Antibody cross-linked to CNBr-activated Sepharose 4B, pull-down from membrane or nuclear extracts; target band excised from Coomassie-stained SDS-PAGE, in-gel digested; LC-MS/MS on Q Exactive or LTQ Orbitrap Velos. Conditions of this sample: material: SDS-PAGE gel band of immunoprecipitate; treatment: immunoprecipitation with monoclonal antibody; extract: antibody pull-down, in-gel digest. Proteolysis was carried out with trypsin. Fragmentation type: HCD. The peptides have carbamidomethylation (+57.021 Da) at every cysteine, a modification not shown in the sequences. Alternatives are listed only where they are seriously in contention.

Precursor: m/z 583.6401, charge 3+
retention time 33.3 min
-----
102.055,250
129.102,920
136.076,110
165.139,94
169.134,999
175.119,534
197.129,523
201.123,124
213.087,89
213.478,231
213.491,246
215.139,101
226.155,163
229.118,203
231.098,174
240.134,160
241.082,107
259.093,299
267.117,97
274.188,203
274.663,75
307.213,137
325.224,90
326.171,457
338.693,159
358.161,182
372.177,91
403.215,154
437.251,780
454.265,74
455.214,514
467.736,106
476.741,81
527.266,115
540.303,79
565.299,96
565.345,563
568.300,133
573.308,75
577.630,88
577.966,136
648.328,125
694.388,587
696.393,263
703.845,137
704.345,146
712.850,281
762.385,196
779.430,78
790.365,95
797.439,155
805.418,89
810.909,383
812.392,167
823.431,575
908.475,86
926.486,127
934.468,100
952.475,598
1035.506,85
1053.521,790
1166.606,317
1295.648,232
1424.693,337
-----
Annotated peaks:
169.134 internal PV-28
1053.521 y8
437.251 y3
952.475 y7
694.388 y5
823.431 y6
565.345 y4
175.119 y1
197.129 internal PV
455.214 internal PVEE
326.171 internal PVE
810.909 y13^2
1424.693 y11
1166.606 y9
259.093 internal EE
712.850 y11^2
696.393 b6
102.055 imm(E)
1295.648 y10
229.118 internal VE
274.188 y2
762.385 y12^2
358.161 internal VEE
231.098 internal TE
226.155 b2
338.693 y5-18^2
797.439 b7
403.215 y6-18^2
704.345 y11-18^2 13C
307.213 b3-18
703.845 y11-18^2
577.966 precursor-17^3
568.300 internal PVEEL
926.486 b8
648.328 y10^2
201.123 internal VE-28
527.266 y8^2
136.076 imm(Y)
241.082 internal EE-18
467.736 y7-18^2
215.139 internal LT
934.468 y7-18
565.299 b5-18
372.177 internal EEL
325.224 b3
213.087 internal TE-18
805.418 y6-18
908.475 b8-18
1035.506 y8-18
476.741 y7^2
779.430 b7-18
274.663 y4-17^2
454.265 b4
Peptide: KPVEELTEEEKYVR
Confidence: 99%
Not ruled out: none
Elemental formula: C77H125N19O27
Calculated mass: 1747.8992 Da
Precursor error: -0.4 ppm
Explained intensity: 86%
Bond coverage: 13 of 13
Protein's organism: Homo sapiens
Measured neutral mass: 1747.898 Da
Residues whose order the peaks leave open: none